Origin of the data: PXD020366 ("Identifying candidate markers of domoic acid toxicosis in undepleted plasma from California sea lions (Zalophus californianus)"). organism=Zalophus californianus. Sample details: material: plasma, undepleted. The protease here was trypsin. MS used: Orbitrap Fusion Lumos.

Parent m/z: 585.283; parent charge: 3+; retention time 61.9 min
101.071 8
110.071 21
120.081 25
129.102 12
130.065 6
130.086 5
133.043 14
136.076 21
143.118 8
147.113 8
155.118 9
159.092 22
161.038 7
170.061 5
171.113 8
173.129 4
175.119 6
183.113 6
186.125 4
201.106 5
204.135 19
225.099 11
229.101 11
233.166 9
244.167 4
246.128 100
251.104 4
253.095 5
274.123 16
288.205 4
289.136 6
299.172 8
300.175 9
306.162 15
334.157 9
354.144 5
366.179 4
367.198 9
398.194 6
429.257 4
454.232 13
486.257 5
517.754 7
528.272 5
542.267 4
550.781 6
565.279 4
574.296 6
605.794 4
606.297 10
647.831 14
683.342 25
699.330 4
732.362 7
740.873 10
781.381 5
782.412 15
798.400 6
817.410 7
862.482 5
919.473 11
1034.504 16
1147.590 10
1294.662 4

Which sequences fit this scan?
#1 C[Carbamidomethyl]LWFIDHVTQSYGK (confidence 99%)

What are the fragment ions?
147.113 -> y(1), 204.135 -> y(2), 367.198 -> y(3), 454.232 -> y(4), 683.342 -> y(6), 782.412 -> y(7), 919.473 -> y(8), 1034.504 -> y(9), 517.754 -> y(9) 2+, 1147.590 -> y(10), 574.296 -> y(10) 2+, 1294.662 -> y(11), 647.831 -> y(11) 2+, 740.873 -> y(12) 2+, 274.123 -> b(2), 129.102 -> y(1)-H2O, 130.086 -> y(1)-NH3, 186.125 -> y(2)-H2O, 565.279 -> y(10)-H2O 2+, 732.362 -> y(12)-NH3 2+, 133.043 -> a(1), 246.128 -> a(2), 225.099 -> internal-DH-CO, 251.104 -> internal-SY, 253.095 -> internal-DH, 300.175 -> internal-LW, 306.162 -> internal-WF-CO, 334.157 -> internal-WF, 366.179 -> internal-IDH, 101.071 -> Imm-Q, 110.071 -> Imm-H, 120.081 -> Imm-F, 136.076 -> Imm-Y, 159.092 -> Imm-W

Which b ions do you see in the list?
b2.

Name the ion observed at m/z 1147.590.
m/z 1147.590: y(10), the last 10 residues (IDHVTQSYGK), charge 1+.

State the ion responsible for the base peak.
That's a(2) at m/z 246.128, in other words the first 2 residues (CL), charge 1+, minus CO.

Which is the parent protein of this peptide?
Carboxypeptidase B2 (CPB2, A0A6J2CNQ7), residues 191 to 204.